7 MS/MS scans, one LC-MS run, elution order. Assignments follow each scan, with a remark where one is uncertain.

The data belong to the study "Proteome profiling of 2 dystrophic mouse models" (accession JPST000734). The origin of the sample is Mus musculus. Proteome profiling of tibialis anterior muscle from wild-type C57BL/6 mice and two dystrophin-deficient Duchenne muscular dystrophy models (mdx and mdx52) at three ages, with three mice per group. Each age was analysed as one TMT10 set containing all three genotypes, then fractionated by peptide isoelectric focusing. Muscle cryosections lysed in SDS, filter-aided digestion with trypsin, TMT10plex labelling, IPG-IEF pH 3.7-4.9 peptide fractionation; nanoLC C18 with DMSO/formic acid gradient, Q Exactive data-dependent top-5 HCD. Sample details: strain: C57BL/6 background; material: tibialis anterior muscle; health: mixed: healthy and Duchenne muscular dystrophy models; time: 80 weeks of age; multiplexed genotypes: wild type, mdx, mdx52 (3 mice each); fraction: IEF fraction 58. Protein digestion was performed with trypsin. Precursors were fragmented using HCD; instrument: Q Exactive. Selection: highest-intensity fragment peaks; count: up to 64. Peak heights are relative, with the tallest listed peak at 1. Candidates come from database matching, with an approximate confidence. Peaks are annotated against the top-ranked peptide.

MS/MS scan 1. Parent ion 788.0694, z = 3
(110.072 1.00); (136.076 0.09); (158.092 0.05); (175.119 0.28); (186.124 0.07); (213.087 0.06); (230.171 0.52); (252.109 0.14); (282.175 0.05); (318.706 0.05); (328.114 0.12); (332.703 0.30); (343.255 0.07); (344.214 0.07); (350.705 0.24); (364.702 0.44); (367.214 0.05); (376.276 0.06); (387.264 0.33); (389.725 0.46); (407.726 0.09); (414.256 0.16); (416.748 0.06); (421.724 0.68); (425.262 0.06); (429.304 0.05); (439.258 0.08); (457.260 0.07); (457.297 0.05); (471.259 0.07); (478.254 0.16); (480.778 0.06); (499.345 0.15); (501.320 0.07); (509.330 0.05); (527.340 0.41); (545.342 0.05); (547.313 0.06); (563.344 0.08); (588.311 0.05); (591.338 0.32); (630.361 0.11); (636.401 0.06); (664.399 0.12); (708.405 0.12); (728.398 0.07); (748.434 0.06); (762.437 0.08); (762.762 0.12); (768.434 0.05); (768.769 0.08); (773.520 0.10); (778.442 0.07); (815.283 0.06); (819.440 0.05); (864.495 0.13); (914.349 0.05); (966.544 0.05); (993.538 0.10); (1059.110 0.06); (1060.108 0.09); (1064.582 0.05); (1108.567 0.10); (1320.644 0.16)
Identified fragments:
- 175.119: y1 +R
- 545.342: y5
- 708.405: y6 +Y
- 864.495: y8 +GV
- 993.538: y9 +E
- 1108.567: y10 +D
- 1320.644: y12 +PD
- 478.254: b2 +[+229.1629]-M[+15.9949]T
- 591.338: b3 +I
- 728.398: b4 +H
- 364.702: b4++
- 421.724: b5++ +N
- 471.259: b6++ +V
- 158.092: y1-NH3
- 414.256: b2-CH4SO
- 527.340: b3-CH4SO
- 664.399: b4-CH4SO
- 778.442: b5-CH4SO
- 563.344: a3
- 213.087: int. PD
- 252.109: int. HN
- 328.114: int. PDD
- 110.072: imm H
- 136.076: imm Y
- 230.171: whole tag
Putative IDs:
* [+229.1629]-M[+15.9949]TIHNVTPDDEGVYSVIAR, 0.99
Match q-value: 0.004 | Residues whose order the peaks leave open: M1-T2, P8-D9, G12-V13, S15-A18

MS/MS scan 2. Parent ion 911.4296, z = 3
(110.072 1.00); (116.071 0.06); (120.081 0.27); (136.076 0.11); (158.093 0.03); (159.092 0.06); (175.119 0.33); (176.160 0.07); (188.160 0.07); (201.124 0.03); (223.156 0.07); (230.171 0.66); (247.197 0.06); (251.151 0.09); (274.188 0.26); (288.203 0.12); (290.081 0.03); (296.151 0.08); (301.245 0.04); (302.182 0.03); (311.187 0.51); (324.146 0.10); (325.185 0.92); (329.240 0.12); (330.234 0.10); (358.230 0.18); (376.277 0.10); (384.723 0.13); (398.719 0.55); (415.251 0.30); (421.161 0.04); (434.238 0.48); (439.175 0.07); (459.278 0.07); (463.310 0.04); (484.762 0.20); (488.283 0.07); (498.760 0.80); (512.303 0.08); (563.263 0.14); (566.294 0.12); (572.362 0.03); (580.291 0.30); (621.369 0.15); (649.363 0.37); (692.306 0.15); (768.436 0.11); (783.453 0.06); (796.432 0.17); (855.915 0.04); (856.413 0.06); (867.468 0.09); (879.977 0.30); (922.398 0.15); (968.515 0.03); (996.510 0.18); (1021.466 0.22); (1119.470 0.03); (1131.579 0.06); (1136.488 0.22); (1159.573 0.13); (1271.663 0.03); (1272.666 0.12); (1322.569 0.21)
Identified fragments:
- 175.119: y1 +R
- 274.188: y2 +V
- 563.263: y4 +C[+57.0215]E
- 692.306: y5 +E
- 922.398: y7 +TE
- 1021.466: y8 +V
- 1136.488: y9 +D
- 1322.569: y10 +W
- 358.230: b1 +[+229.1629]-Q
- 415.251: b2 +G
- 512.303: b3 +P
- 649.363: b4 +H
- 325.185: b4++
- 796.432: b5 +F
- 398.719: b5++
- 867.468: b6 +A
- 434.238: b6++
- 996.510: b7 +E
- 498.760: b7++
- 1159.573: b8 +Y
- 580.291: b8++
- 1272.666: b9 +L
- 855.915: b12++ +HWD
- 158.093: y1-NH3
- 1119.470: y9-NH3
- 330.234: a1
- 621.369: a4
- 768.436: a5
- 968.515: a7
- 1131.579: a8
- 201.124: int. VT
- 223.156: int. LH-CO
- 251.151: int. LH
- 290.081: int. EC[+57.0215]
- 296.151: int. HW-CO
- 324.146: int. HW
- 439.175: int. HWD
- 110.072: imm H
- 120.081: imm F
- 136.076: imm Y
- 159.092: imm W
- 230.171: whole tag
- 856.413: b12++ M+1
Putative IDs:
* [+229.1629]-QGPHFAEYLHWDVTEEC[+57.0215]EVR isolated at M+1, 0.99
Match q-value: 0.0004 | Residues whose order the peaks leave open: T14-E15, C17-E18

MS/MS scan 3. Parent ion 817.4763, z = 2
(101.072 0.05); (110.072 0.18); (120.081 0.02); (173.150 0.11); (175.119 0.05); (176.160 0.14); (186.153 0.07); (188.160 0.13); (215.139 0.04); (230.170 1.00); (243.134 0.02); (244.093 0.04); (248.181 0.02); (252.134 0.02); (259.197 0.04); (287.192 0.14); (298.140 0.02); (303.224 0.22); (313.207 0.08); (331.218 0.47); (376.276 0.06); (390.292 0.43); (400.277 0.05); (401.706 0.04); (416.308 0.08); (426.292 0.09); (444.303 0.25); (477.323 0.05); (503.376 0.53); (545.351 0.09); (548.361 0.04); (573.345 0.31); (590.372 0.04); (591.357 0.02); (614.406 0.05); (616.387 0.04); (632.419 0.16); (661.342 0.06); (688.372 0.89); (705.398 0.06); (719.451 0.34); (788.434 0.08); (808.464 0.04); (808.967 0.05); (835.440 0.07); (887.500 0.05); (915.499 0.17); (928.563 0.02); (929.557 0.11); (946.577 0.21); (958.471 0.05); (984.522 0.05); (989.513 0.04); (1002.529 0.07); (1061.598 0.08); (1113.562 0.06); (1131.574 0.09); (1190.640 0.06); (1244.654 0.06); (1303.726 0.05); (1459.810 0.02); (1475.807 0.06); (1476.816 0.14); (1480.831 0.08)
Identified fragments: none made
Putative IDs: no peptide assigned

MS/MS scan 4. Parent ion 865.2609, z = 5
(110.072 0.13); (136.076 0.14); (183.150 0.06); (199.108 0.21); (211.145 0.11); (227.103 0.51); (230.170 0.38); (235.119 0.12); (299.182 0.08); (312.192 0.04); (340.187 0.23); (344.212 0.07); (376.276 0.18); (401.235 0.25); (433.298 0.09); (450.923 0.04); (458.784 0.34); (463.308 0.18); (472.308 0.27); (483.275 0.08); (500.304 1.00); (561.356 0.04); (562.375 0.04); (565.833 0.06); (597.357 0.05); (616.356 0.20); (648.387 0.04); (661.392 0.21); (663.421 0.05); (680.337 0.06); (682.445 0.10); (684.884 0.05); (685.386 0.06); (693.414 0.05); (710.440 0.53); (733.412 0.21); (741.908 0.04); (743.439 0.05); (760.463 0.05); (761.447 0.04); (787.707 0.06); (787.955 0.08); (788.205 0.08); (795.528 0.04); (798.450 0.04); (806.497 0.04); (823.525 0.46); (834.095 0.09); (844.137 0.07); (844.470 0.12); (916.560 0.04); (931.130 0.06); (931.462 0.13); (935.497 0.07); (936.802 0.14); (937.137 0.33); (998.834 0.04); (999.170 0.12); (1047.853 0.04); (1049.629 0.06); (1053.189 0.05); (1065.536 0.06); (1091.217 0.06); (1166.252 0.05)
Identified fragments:
- 376.276: y1 +K[+229.1629]
- 433.298: y2 +G
- 661.392: y4 +PM
- 760.463: y5 +V
- 916.560: y6 +R
- 458.784: y6++
- 565.833: y8++ +VD
- 616.356: y9++ +T
- 684.884: y10++ +H
- 733.412: y11++ +P
- 936.802: y22+++
- 998.834: y24+++ +SV
- 1053.189: y25+++ +Y
- 1166.252: y28+++ +PEL
- 344.212: b1 +[+229.1629]-N
- 401.235: b2 +G
- 500.304: b3 +V
- 597.357: b4 +P
- 710.440: b5 +L
- 823.525: b6 +L
- 1049.629: b8 +PE
- 743.439: y5-NH3
- 483.275: b3-NH3
- 693.414: b5-NH3
- 806.497: b6-NH3
- 472.308: a3
- 682.445: a5
- 795.528: a6
- 183.150: int. PL-CO
- 199.108: int. PE-CO
- 211.145: int. PL
- 227.103: int. PE
- 235.119: int. PH
- 340.187: int. LPE
- 680.337: int. PPDRVD
- 110.072: imm H
- 136.076: imm Y
- 230.170: whole tag
- 685.386: y10++ M+1
- 937.137: y22+++ M+1
- 999.170: y24+++ M+1
Putative IDs:
* [+229.1629]-NGVPLLPELYSVPPDRVDEEYQNPHTVDRVPMGK[+229.1629] isolated at M+3, 0.95
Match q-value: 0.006 | Residues whose order the peaks leave open: P7-E8, S11-V12, P13-N23, V27-D28, P31-M32

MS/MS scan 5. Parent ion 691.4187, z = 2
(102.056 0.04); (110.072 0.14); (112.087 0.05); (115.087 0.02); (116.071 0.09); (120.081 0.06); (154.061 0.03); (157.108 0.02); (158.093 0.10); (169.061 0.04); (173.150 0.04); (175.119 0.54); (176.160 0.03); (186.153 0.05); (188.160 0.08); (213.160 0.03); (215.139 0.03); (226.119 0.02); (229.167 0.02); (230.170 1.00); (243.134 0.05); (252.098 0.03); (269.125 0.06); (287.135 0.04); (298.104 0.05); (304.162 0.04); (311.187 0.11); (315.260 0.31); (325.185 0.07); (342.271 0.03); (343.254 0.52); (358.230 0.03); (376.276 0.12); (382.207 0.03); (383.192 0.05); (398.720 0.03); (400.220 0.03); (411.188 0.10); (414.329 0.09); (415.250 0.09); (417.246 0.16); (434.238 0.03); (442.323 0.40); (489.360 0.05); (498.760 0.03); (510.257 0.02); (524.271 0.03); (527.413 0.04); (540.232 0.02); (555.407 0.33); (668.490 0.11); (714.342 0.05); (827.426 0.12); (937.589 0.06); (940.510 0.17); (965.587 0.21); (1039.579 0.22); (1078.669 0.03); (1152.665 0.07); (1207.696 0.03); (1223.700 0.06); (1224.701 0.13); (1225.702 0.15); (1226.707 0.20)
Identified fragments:
- 175.119: y1 +R
- 304.162: y2 +E
- 417.246: y3 +L
- 714.342: y6 +EGE[-18.0106]
- 827.426: y7 +L
- 940.510: y8 +I
- 1039.579: y9 +V
- 343.254: b1 +[+229.1629]-L
- 442.323: b2 +V
- 555.407: b3 +I
- 668.490: b4 +L
- 965.587: b7 +EGE[-18.0106]
- 1078.669: b8 +L
- 157.108: y1-H2O
- 158.093: y1-NH3
- 287.135: y2-NH3
- 400.220: y3-NH3
- 315.260: a1
- 414.329: a2
- 527.413: a3
- 937.589: a7
- 169.061: int. GE[-18.0106]
- 213.160: int. VI
- 215.139: int. LE-CO
- 243.134: int. LE
- 298.104: int. EGE[-18.0106]
- 411.188: int. LEGE[-18.0106]
- 102.056: imm E
- 112.087: imm R-NH3
- 230.170: whole tag
Putative IDs:
* [+229.1629]-LVILEGE[-18.0106]LER, 0.45
* [+229.1629]-LVILE[-18.0106]GELER, 0.40
Localization is not certain.

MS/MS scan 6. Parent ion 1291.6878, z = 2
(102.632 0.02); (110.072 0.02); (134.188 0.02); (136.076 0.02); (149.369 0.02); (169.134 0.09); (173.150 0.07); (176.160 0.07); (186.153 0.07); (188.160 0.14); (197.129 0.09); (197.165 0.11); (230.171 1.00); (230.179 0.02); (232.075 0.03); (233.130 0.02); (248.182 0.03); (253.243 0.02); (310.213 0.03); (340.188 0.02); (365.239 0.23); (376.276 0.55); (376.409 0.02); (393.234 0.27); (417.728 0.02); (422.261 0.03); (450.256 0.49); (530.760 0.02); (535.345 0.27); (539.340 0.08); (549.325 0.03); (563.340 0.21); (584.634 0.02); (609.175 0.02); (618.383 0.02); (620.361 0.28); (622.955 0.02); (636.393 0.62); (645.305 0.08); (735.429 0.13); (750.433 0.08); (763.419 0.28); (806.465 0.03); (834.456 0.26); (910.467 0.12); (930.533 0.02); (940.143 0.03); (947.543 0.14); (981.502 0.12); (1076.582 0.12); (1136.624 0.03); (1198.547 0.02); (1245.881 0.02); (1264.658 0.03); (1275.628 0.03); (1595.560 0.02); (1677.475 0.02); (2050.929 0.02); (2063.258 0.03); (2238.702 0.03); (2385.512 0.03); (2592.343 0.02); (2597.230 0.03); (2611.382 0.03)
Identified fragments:
- 376.276: y1 +K[+229.1629]
- 539.340: y2 +Y
- 636.393: y3 +P
- 750.433: y4 +N
- 910.467: y5 +C[+57.0215]
- 981.502: y6 +A
- 393.234: b1 +[+229.1629]-Y
- 450.256: b2 +G
- 563.340: b3 +I
- 620.361: b4 +G
- 763.419: b5 +E[+14.0157]
- 834.456: b6 +A
- 947.543: b7 +L
- 1076.582: b8 +E
- 618.383: y3-H2O
- 365.239: a1
- 422.261: a2
- 535.345: a3
- 735.429: a5
- 806.465: a6
- 169.134: int. PV-CO
- 197.129: int. PV
- 232.075: int. AC[+57.0215]
- 310.213: int. PVI
- 136.076: imm Y
- 230.171: whole tag
Putative IDs:
* [+229.1629]-YGIGE[+14.0157]ALESEPVIAC[+57.0215]NPYK[+229.1629], 0.90
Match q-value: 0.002 | Residues whose order the peaks leave open: S9-I13

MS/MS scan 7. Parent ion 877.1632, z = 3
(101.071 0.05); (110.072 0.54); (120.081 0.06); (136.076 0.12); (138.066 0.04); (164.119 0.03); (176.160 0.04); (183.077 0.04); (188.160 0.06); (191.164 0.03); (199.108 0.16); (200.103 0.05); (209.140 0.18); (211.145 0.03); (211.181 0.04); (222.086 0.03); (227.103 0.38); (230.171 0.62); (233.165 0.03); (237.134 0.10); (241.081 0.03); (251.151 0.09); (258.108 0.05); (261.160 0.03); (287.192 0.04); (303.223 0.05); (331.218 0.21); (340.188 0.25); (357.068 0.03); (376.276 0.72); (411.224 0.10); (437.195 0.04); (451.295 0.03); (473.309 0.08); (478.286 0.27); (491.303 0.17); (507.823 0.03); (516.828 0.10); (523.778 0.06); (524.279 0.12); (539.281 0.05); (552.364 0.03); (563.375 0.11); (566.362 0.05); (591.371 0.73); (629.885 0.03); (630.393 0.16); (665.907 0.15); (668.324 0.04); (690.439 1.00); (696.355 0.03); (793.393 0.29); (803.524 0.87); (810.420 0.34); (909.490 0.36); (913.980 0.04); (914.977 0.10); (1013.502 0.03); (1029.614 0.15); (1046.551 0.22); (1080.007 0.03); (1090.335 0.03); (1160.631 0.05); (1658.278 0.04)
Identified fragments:
- 376.276: y1 +K[+229.1629]
- 491.303: y2 +D
- 810.420: y4 +W[+31.9898]T
- 909.490: y5 +V
- 1046.551: y6 +H
- 523.778: y6++
- 913.980: y13++
- 331.218: b1 +[+229.1629]-T
- 478.286: b2 +F
- 591.371: b3 +L
- 690.439: b4 +V
- 803.524: b5 +I
- 1029.614: b7 +PE
- 793.393: y4-NH3
- 303.223: a1
- 563.375: a3
- 199.108: int. PE-CO
- 200.103: int. AQ
- 209.140: int. HV-CO
- 211.145: int. IP
- 227.103: int. PE
- 233.165: int. FL-CO
- 237.134: int. HV
- 251.151: int. LH
- 258.108: int. QE
- 261.160: int. FL
- 340.188: int. IPE
- 411.224: int. PELA
- 473.309: int. FLVI
- 539.281: int. PELAQ
- 668.324: int. PELAQE
- 101.071: imm Q
- 110.072: imm H
- 120.081: imm F
- 230.171: whole tag
Putative IDs:
* [+229.1629]-TFLVIPELAQELHVW[+31.9898]TDK[+229.1629], 0.85
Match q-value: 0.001 | Residues whose order the peaks leave open: P6-E7, L8-L12, W15-T16